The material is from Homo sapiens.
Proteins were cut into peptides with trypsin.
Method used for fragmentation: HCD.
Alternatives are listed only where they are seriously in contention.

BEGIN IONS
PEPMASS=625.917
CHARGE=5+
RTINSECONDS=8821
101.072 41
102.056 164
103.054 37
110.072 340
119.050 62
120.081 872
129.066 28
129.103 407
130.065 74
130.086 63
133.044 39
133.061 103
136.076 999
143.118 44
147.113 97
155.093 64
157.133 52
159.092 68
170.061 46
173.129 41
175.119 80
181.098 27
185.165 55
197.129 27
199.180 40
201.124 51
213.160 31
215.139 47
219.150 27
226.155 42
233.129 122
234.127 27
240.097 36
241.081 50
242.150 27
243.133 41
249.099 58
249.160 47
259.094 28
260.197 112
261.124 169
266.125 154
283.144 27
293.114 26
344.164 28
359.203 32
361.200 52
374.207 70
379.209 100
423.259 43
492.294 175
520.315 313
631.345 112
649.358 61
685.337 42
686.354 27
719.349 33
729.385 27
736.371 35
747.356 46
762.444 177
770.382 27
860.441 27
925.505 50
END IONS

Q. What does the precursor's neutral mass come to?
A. Mass (neutral) 3124.549 Da, computed as (m/z − 1.00728) × 5.

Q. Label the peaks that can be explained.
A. y1 at 147.113, y2 at 260.197, y3 at 423.259, y4 at 520.315, y5 at 649.358, y6 at 762.444, y7 at 925.505, b2 at 266.125, b3 at 379.209, b4 at 492.294, b10^2 at 631.345, b16^3 at 685.337, y1-18 at 129.103, y1-17 at 130.086, b2-17 at 249.099, b3-18 at 361.200, int(LE-28) at 215.139, int(PK) at 226.155, int(PY-28) at 233.129, int(EE-18) at 241.081, int(QI) at 242.150, int(LE) at 243.133, int(EE) at 259.094, int(PY) at 261.124, int(YE) at 293.114, int(PYL) at 374.207, int(PKEQWT) at 770.382, immonium Q at 101.072, immonium E at 102.056, immonium H at 110.072, immonium F at 120.081, immonium Y at 136.076, immonium W at 159.092

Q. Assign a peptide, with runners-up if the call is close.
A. HQILPKEQWTKYEEENFYLEPYLK
Match confidence: 0.99